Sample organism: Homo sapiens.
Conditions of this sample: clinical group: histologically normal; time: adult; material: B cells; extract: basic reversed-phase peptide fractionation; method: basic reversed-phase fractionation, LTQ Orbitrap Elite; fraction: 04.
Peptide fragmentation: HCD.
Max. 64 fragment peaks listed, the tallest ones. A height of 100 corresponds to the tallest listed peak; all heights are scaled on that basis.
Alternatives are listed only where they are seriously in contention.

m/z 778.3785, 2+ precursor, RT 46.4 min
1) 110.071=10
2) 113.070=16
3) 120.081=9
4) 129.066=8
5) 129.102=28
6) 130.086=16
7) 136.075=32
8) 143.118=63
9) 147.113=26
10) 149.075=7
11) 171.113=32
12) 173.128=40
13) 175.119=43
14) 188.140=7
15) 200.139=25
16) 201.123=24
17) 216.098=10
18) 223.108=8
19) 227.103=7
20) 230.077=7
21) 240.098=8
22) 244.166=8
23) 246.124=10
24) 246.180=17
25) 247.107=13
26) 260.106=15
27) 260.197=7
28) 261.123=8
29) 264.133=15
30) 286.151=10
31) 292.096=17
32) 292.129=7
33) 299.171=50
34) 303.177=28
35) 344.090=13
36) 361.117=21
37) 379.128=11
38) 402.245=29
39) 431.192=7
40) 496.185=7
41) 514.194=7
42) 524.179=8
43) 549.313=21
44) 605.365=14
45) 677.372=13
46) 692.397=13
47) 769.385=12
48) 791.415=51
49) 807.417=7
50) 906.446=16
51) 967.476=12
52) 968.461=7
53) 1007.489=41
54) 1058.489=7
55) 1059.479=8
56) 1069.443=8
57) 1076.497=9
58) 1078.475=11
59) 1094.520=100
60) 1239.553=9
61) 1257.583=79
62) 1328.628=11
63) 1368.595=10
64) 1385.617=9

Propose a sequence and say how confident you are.
GLQYSTDNQFVQR
Match probability: 99%
Runners-up: none

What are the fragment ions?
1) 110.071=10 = ?
2) 113.070=16 = ?
3) 120.081=9 = imm F
4) 129.066=8 = ?
5) 129.102=28 = ?
6) 130.086=16 = ?
7) 136.075=32 = imm Y
8) 143.118=63 = a2
9) 147.113=26 = ?
10) 149.075=7 = ?
11) 171.113=32 = b2
12) 173.128=40 = ?
13) 175.119=43 = y1
14) 188.140=7 = ?
15) 200.139=25 = ?
16) 201.123=24 = ?
17) 216.098=10 = ?
18) 223.108=8 = ?
19) 227.103=7 = ?
20) 230.077=7 = DN internal
21) 240.098=8 = ?
22) 244.166=8 = ?
23) 246.124=10 = ?
24) 246.180=17 = ?
25) 247.107=13 = ?
26) 260.106=15 = ?
27) 260.197=7 = ?
28) 261.123=8 = ?
29) 264.133=15 = QY-CO internal
30) 286.151=10 = y2-NH3
31) 292.096=17 = ?
32) 292.129=7 = QY internal
33) 299.171=50 = b3
34) 303.177=28 = y2
35) 344.090=13 = ?
36) 361.117=21 = ?
37) 379.128=11 = ?
38) 402.245=29 = y3
39) 431.192=7 = ?
40) 496.185=7 = ?
41) 514.194=7 = ?
42) 524.179=8 = ?
43) 549.313=21 = y4
44) 605.365=14 = ?
45) 677.372=13 = y5
46) 692.397=13 = ?
47) 769.385=12 = ?
48) 791.415=51 = y6
49) 807.417=7 = ?
50) 906.446=16 = y7
51) 967.476=12 = ?
52) 968.461=7 = ?
53) 1007.489=41 = y8
54) 1058.489=7 = ?
55) 1059.479=8 = ?
56) 1069.443=8 = ?
57) 1076.497=9 = ?
58) 1078.475=11 = ?
59) 1094.520=100 = y9
60) 1239.553=9 = ?
61) 1257.583=79 = y10
62) 1328.628=11 = ?
63) 1368.595=10 = ?
64) 1385.617=9 = ?

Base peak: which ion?
Identity of m/z 1094.520: y9 - the last 9 residues (STDNQFVQR), charge 1+.

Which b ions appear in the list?
b2 and b3.